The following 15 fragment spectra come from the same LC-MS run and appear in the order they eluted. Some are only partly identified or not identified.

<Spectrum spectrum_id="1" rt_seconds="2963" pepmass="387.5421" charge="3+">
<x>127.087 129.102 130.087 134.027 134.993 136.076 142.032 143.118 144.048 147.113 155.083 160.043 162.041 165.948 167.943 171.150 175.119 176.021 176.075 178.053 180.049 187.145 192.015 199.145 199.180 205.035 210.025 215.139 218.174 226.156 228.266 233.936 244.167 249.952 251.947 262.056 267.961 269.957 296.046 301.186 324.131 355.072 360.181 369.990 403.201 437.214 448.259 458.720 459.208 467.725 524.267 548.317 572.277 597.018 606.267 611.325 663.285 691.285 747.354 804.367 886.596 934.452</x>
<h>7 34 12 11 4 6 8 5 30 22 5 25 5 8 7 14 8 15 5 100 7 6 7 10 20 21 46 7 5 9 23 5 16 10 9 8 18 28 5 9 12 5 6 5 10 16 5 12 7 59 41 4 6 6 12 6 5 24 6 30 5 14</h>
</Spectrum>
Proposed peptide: LIEH[Carbamidomethyl]YFGPK - 0.70
Explained peaks: 147.113 [y1], 244.167 [y2], 301.186 [y3], 448.259 [y4], 611.325 [y5], 403.201 [y6++], 934.452 [y7], 467.725 [y7++], 524.267 [y8++], 129.102 [y1-H2O], 130.087 [y1-NH3], 226.156 [y2-H2O], 458.720 [y7-H2O++], 459.208 [y7-NH3++], 199.180 [a2], 437.214 [int. IEH[Carbamidomethyl]], 136.076 [imm(Y)]

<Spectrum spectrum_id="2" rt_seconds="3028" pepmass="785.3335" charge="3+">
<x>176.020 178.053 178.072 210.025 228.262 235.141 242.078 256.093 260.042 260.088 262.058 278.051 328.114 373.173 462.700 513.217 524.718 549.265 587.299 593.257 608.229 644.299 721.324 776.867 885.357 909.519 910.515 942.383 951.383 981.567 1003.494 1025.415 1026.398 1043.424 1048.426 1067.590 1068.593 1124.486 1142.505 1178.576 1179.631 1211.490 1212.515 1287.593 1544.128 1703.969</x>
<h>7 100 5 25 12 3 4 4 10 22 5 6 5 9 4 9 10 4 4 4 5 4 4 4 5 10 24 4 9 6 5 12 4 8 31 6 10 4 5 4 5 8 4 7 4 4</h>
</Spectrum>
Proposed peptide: TAHC[Carbamidomethyl]ATQDGTVYPDDLC[Carbamidomethyl]DADK at M+1 - 0.90
Matched intensity: 30% | Order not fixed by the main ion series: T1-D8, C17-K21
Explained peaks: 608.229 [y5], 721.324 [y6], 951.383 [y8], 1048.426 [y9], 524.718 [y9++], 1211.490 [y10], 885.357 [b8], 942.383 [b9], 1043.424 [b10], 1142.505 [b11], 1025.415 [b10-H2O], 1026.398 [b10-NH3], 513.217 [b10-H2O++], 1124.486 [b11-H2O], 328.114 [int. PDD], 373.173 [int. DGTV]

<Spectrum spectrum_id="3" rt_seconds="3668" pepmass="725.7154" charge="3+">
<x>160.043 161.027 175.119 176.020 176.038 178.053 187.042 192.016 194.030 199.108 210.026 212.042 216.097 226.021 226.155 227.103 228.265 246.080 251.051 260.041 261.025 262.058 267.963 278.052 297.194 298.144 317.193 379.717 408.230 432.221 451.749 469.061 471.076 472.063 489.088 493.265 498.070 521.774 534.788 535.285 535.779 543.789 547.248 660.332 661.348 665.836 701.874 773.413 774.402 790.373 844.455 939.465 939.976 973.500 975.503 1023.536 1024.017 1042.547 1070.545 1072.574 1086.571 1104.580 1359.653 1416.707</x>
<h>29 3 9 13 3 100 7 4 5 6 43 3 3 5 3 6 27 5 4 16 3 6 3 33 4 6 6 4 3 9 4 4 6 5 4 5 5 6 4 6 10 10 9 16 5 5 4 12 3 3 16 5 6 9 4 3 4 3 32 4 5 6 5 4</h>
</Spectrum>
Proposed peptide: KPAPINHGSTTPEALLDDAAR at M+1 - 0.99
Matched intensity: 32% | Order not fixed by the main ion series: P4-H7
Explained peaks: 175.119 [y1], 317.193 [y3], 432.221 [y4], 547.248 [y5], 660.332 [y6], 773.413 [y7], 844.455 [y8], 973.500 [y9], 1070.545 [y10], 535.779 [y10++], 1359.653 [y13], 1416.707 [y14], 939.465 [y18++], 1023.536 [y20++], 226.155 [b2], 297.194 [b3], 379.717 [b7++], 408.230 [b8++], 451.749 [b9++], 1104.580 [b11], 665.836 [b13++], 493.265 [b10-H2O++], 1086.571 [b11-H2O], 543.789 [b11-H2O++]

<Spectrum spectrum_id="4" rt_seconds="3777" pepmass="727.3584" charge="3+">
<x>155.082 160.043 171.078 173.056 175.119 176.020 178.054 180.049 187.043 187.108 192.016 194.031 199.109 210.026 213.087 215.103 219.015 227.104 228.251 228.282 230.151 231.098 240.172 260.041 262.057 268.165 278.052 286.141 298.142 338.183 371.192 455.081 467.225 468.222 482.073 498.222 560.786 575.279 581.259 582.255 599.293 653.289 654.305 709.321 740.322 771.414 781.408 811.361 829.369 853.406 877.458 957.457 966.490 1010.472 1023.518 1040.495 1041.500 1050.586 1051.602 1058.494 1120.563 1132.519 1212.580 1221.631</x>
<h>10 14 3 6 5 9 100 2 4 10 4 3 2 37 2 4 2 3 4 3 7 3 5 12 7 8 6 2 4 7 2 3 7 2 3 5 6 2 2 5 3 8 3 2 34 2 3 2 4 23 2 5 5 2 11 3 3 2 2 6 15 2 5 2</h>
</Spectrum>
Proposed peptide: TKPEAAETETPGILSADEYR at M+2 - 0.99
Matched intensity: 36% | Order not fixed by the main ion series: T1-K2, P3-E9
Explained peaks: 175.119 [y1], 338.183 [y2], 467.225 [y3], 582.255 [y4], 653.289 [y5], 740.322 [y6], 853.406 [y7], 966.490 [y8], 1023.518 [y9], 1120.563 [y10], 560.786 [y10++], 230.151 [b2], 957.457 [b9], 1058.494 [b10], 1212.580 [b12], 1040.495 [b10-H2O], 268.165 [int. PGI], 298.142 [int. PEA], 498.222 [int. PEAAE], 1041.500 [b10-H2O isotope]

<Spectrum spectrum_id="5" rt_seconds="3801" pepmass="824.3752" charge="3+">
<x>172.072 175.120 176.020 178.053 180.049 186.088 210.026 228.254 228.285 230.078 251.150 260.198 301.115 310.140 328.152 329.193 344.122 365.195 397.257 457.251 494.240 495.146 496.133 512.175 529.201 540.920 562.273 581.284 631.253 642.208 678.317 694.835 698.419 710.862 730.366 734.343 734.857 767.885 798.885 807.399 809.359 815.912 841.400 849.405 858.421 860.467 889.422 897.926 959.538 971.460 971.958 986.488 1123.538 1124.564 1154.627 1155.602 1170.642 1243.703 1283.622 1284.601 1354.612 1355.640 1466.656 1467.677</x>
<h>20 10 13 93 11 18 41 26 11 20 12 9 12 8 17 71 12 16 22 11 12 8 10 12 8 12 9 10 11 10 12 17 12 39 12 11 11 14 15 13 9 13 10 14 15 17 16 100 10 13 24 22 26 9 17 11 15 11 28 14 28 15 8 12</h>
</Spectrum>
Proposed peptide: ANDNNFPTEIAC[Carbamidomethyl]HQQC[Carbamidomethyl]LQPGR at M+1 - 0.99
Matched intensity: 43% | Order not fixed by the main ion series: A1-N2, A11-C12, C16-L17, P19-G20
Explained peaks: 175.120 [y1], 329.193 [y3], 457.251 [y4], 730.366 [y6], 858.421 [y7], 986.488 [y8], 1123.538 [y9], 562.273 [y9++], 1354.612 [y11], 1467.677 [y12], 734.343 [y12++], 798.885 [y13++], 849.405 [y14++], 897.926 [y15++], 971.460 [y16++], 186.088 [b2], 301.115 [b3], 529.201 [b5], 841.400 [y7-NH3], 889.422 [y15-NH3++], 512.175 [b5-NH3], 310.140 [int. PTE-H2O], 328.152 [int. PTE], 344.122 [int. NDN], 971.958 [y16++ isotope]

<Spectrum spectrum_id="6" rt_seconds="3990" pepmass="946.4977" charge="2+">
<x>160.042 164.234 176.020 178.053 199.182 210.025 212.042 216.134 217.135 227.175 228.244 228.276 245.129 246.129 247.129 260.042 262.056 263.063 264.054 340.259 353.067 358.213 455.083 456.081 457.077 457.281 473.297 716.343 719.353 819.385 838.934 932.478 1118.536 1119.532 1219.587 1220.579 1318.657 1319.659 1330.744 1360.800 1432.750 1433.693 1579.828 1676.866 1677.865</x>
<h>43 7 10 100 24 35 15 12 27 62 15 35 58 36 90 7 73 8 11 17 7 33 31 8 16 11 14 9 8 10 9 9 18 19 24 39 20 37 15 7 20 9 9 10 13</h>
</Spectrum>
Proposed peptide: SKPFIVTGELTNENDVK at M+1 - 0.90
Matched intensity: 14% | Order not fixed by the main ion series: S1-K2, P3-I5, G8-E9, T11-K17
Explained peaks: 819.385 [y7], 932.478 [y8], 1118.536 [y10], 1219.587 [y11], 1318.657 [y12], 216.134 [b2], 1119.532 [y10 isotope], 1319.659 [y12 isotope]

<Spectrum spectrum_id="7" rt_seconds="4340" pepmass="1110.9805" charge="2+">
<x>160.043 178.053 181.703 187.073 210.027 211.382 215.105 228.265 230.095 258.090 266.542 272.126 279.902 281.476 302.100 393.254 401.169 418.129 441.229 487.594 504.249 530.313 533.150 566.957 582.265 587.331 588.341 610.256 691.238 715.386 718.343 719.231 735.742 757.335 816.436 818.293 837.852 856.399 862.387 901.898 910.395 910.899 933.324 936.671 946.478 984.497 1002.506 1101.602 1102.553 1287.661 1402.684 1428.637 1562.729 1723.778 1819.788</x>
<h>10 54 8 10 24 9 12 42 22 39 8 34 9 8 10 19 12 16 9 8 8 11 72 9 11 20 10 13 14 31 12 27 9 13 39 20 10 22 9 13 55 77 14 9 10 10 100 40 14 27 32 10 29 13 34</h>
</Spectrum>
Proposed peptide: VDGEPC[Carbamidomethyl]C[Carbamidomethyl]DWVGETGAGHFVK at M+1 - 0.99
Matched intensity: 64% | Order not fixed by the main ion series: V1-D2, P5-C6, W9-V10, G11-E12, G14-A15, F18-K20
Explained peaks: 393.254 [y3], 530.313 [y4], 587.331 [y5], 715.386 [y7], 816.436 [y8], 1002.506 [y10], 1287.661 [y12], 1402.684 [y13], 1562.729 [y14], 1819.788 [y16], 910.395 [y16++], 215.105 [b2], 272.126 [b3], 401.169 [b4], 818.293 [b7], 933.324 [b8], 984.497 [y10-H2O], 901.898 [y16-NH3++], 187.073 [int. GE], 230.095 [int. PC[Carbamidomethyl]-CO], 258.090 [int. PC[Carbamidomethyl]], 302.100 [int. DGE], 441.229 [int. GHFV], 533.150 [int. PC[Carbamidomethyl]C[Carbamidomethyl]D], 719.231 [int. PC[Carbamidomethyl]C[Carbamidomethyl]DW], 910.899 [y16++ isotope]

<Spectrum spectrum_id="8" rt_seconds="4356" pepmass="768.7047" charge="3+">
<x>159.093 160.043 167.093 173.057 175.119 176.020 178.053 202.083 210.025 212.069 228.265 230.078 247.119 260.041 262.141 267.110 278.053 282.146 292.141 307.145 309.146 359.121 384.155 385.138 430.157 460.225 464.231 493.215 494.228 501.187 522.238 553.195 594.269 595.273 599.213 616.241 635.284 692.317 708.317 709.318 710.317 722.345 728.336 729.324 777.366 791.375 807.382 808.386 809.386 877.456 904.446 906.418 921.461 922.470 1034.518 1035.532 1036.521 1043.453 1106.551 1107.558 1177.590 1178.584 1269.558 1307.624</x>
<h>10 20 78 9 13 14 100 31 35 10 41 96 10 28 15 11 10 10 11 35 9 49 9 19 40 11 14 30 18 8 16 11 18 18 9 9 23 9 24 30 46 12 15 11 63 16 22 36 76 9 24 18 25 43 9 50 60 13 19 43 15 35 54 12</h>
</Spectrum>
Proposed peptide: H[Carbamidomethyl]PTTIDSLLPEHEPTDTTDK - 0.50 or [Carbamidomethyl]-HPTTIDSLLPEHEPTDTTDK - 0.20
Same sequence; the site is what is uncertain.
Explained peaks (top candidate): 262.141 [y2], 464.231 [y4], 777.366 [y7], 906.418 [y8], 1043.453 [y9], 522.238 [y9++], 1269.558 [y11], 635.284 [y11++], 292.141 [b2], 494.228 [b4], 722.345 [b6], 809.386 [b7], 922.470 [b8], 1035.532 [b9], 791.375 [b7-H2O], 904.446 [b8-H2O], 167.093 [a1]

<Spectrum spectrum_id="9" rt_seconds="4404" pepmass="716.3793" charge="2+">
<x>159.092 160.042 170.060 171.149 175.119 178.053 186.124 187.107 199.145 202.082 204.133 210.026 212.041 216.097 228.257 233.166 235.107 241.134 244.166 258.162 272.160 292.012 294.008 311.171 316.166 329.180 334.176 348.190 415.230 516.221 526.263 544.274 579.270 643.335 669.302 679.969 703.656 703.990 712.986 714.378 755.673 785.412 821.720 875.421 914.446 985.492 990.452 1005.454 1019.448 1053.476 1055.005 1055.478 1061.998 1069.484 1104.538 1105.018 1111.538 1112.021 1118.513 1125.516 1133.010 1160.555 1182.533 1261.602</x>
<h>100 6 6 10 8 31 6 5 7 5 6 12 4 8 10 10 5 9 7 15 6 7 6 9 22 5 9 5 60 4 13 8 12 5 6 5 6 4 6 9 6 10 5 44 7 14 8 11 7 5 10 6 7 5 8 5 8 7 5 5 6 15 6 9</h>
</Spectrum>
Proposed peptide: no reliable match

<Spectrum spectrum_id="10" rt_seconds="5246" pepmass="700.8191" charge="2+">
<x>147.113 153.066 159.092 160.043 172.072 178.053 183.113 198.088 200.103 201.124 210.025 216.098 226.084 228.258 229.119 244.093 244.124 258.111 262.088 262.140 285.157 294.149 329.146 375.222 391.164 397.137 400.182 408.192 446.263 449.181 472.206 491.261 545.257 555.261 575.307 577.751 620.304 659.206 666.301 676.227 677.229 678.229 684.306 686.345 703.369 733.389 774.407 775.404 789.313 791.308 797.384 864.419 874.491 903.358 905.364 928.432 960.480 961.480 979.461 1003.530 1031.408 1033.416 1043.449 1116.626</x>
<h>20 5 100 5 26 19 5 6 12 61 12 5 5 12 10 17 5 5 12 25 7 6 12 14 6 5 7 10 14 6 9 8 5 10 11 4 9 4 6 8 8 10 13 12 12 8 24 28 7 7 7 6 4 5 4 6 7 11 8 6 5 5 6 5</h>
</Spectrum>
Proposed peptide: DIQDMIEFNM[Oxidation]K at M+1 - 0.99
Matched intensity: 27% | Order not fixed by the main ion series: D1-I2
Explained peaks: 147.113 [y1], 294.149 [y2], 408.192 [y3], 555.261 [y4], 684.306 [y5], 797.384 [y6], 928.432 [y7], 1043.449 [y8], 229.119 [b2], 472.206 [b4], 391.164 [y3-NH3], 491.261 [y4-CH4SO], 620.304 [y5-CH4SO], 733.389 [y6-CH4SO], 979.461 [y8-CH4SO], 577.751 [y9-NH3++], 201.124 [a2]

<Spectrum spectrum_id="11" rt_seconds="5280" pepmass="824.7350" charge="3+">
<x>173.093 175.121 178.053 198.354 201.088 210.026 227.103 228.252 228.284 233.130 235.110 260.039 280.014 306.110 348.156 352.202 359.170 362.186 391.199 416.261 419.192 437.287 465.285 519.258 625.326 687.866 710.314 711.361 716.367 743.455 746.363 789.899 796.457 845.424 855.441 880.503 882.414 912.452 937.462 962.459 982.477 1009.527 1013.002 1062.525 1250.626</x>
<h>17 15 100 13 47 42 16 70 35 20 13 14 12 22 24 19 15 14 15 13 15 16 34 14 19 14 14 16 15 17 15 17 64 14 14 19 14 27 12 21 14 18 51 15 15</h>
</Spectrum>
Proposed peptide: EAFVTTDEFGHDLEHVEVLQR at M+1 - 0.99
Matched intensity: 30% | Order not fixed by the main ion series: E1-A2, T6-E8, H11-L13, V16-V18, L19-Q20
Explained peaks: 175.121 [y1], 416.261 [y3], 743.455 [y6], 880.503 [y7], 1009.527 [y8], 687.866 [y11++], 716.367 [y12++], 789.899 [y13++], 962.459 [y16++], 1013.002 [y17++], 1062.525 [y18++], 201.088 [b2], 348.156 [b3], 845.424 [y14-H2O++], 173.093 [a2]

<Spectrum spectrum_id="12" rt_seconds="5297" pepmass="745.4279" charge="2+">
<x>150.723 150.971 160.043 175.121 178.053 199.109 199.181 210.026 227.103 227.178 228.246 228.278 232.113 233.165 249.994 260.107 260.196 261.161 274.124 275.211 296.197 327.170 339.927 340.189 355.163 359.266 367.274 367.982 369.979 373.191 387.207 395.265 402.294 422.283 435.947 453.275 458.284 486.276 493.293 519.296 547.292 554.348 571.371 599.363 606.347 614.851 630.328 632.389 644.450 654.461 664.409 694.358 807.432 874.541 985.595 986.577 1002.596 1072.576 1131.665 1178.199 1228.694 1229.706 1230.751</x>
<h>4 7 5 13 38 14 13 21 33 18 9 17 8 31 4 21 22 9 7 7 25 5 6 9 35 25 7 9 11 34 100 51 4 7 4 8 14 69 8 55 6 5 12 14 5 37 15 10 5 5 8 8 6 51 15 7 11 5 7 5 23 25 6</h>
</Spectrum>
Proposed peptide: FLPEQPIELFKK at M+1 - 0.99
Matched intensity: 22% | Order not fixed by the main ion series: F1-L2, P3-E4, P6-I7, E8-L9
Explained peaks: 275.211 [y2], 422.283 [y3], 664.409 [y5], 874.541 [y7], 1002.596 [y8], 1228.694 [y10], 614.851 [y10++], 261.161 [b2], 493.293 [y8-NH3++], 606.347 [y10-NH3++], 694.358 [b6-H2O], 807.432 [b7-H2O], 233.165 [a2], 1229.706 [y10 isotope]

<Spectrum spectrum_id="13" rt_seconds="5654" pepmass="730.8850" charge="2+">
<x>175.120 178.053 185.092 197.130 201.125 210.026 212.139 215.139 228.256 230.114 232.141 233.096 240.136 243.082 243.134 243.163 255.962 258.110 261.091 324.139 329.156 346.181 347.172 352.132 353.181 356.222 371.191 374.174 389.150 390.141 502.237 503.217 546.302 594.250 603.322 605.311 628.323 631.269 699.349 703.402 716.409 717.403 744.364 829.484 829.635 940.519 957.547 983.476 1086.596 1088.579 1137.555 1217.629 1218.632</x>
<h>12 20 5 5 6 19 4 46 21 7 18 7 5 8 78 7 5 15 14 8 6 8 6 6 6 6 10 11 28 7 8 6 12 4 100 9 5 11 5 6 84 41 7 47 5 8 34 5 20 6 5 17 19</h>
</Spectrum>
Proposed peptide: LEMEQLIGSINGR at M+1 - 0.99
Matched intensity: 76% | Order not fixed by the main ion series: L1-E2, S9-I10
Explained peaks: 175.120 [y1], 232.141 [y2], 346.181 [y3], 546.302 [y5], 603.322 [y6], 716.409 [y7], 829.484 [y8], 957.547 [y9], 1086.596 [y10], 1217.629 [y11], 243.134 [b2], 374.174 [b3], 503.217 [b4], 631.269 [b5], 744.364 [b6], 329.156 [y3-NH3], 940.519 [y9-NH3], 983.476 [b9-H2O], 215.139 [a2], 201.125 [int. SI], 230.114 [int. EQ-CO], 233.096 [int. EM-CO], 243.082 [int. EM-H2O], 258.110 [int. EQ], 261.091 [int. EM], 353.181 [int. EQL-H2O], 371.191 [int. EQL], 389.150 [int. MEQ], 502.237 [int. MEQL], 1218.632 [y11 isotope]

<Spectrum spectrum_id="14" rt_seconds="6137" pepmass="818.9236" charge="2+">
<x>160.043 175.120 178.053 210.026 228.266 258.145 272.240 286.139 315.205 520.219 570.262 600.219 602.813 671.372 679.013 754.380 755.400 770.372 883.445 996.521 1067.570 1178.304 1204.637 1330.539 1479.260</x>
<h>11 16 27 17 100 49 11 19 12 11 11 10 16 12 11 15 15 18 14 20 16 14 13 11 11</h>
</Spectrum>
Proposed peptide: [Carbamidomethyl]-DLFHALIHLDEEK - 0.65 or D[Carbamidomethyl]LFHALIHLDEEK - 0.05
Same sequence; the site is what is uncertain.
Explained peaks (top candidate): 520.219 [y4], 770.372 [y6], 883.445 [y7], 996.521 [y8], 1067.570 [y9], 1204.637 [y10], 602.813 [y10++], 286.139 [b2], 570.262 [b4], 754.380 [b6], 258.145 [a2]

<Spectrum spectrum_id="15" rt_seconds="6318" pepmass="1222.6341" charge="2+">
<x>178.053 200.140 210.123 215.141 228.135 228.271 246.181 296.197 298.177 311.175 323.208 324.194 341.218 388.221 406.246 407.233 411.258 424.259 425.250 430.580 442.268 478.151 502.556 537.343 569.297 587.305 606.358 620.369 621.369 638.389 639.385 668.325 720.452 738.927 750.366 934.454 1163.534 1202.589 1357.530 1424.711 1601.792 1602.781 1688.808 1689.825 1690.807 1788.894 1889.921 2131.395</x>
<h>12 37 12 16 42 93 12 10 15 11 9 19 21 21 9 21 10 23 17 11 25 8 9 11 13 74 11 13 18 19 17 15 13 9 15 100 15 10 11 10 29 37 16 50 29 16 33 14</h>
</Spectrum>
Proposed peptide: QVLTLTVSPDLLNDPSYPEDVK at M+1 - 0.90
Matched intensity: 54% | Order not fixed by the main ion series: Q1-V2, L5-V7, P9-L12, N13-D14, P15-S16, P18-D20, V21-K22
Explained peaks: 246.181 [y2], 587.305 [y5], 750.366 [y6], 934.454 [y8], 1163.534 [y10], 1601.792 [y14], 1688.808 [y15], 228.135 [b2], 341.218 [b3], 442.268 [b4], 569.297 [y5-H2O], 210.123 [b2-H2O], 323.208 [b3-H2O], 324.194 [b3-NH3], 424.259 [b4-H2O], 537.343 [b5-H2O], 638.389 [b6-H2O], 200.140 [a2], 215.141 [int. LT], 668.325 [int. PDLLND], 1689.825 [y15 isotope]

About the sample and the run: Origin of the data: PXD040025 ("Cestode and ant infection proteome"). The sample was obtained from Temnothorax nylanderi. The study asks how the cestode Anomotaenia brevis changes its ant intermediate host Temnothorax nylanderi, which lives longer and changes behaviour and colour when infected. Haemolymph proteomes of infected ants and uninfected ants were compared to find parasite-secreted proteins and shifts in host proteins. Protease used: trypsin. Mass spectrometer Q Exactive HF, fragmentation HCD.